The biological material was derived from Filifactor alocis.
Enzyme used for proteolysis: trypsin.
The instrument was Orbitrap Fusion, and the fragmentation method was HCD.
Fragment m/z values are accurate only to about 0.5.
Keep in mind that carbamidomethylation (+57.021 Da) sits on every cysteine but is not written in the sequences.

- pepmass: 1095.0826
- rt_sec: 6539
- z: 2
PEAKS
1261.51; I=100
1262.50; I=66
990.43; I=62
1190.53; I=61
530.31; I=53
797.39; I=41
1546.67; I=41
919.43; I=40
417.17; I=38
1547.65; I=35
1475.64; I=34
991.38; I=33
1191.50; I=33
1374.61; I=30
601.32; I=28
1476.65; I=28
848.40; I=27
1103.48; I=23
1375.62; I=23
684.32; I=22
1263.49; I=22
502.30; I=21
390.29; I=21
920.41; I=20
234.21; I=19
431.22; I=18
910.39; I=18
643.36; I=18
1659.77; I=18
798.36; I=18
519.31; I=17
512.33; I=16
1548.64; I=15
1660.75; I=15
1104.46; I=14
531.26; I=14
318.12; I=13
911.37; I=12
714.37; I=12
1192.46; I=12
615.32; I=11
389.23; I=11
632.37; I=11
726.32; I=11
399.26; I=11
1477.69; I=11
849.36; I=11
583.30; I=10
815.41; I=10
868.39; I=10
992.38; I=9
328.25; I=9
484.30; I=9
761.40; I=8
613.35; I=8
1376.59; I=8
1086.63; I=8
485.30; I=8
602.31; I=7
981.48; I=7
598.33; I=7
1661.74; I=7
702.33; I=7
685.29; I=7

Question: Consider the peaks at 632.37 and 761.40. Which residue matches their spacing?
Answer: For a gap of 129.03, the match is glutamate (E), with residue mass 129.04.

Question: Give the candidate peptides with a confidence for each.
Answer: ISDDVIATIASLAASEIEGVSK
Conf.: 99%

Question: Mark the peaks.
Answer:
234.21 y2 +SK
390.29 y4 +GV
519.31 y5 +E
632.37 y6 +I
761.40 y7 +E
848.40 y8 +S
919.43 y9 +A
990.43 y10 +A
1103.48 y11 +L
1190.53 y12 +S
1261.51 y13 +A
1374.61 y14 +I
1475.64 y15 +T
1546.67 y16 +A
1659.77 y17 +I
431.22 b4
530.31 b5 +V
643.36 b6 +I
714.37 b7 +A
815.41 b8 +T
512.33 b5-H2O
797.39 b8-H2O
910.39 b9-H2O
981.48 b10-H2O
502.30 a5 or y5-NH3
615.32 a6 or y6-NH3
531.26 b5 13C
798.36 b8-H2O 13C
849.36 y8 13C
911.37 b9-H2O 13C
920.41 y9 13C
991.38 y10 13C
1104.46 y11 13C
1191.50 y12 13C
1262.50 y13 13C
1375.62 y14 13C
1476.65 y15 13C
1547.65 y16 13C
1660.75 y17 13C

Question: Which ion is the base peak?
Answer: The peak at m/z 1261.51 comes from y13, that is, the last 13 residues (ASLAASEIEGVSK), charge 1+.

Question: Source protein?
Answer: Alkaline shock protein (HMPREF0389_00708, D6GPT5), residues 22 to 43.

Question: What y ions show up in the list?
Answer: y2, y4, y5, y6, y7, y8, y9, y10, y11, y12, y13, y14, y15, y16 and y17.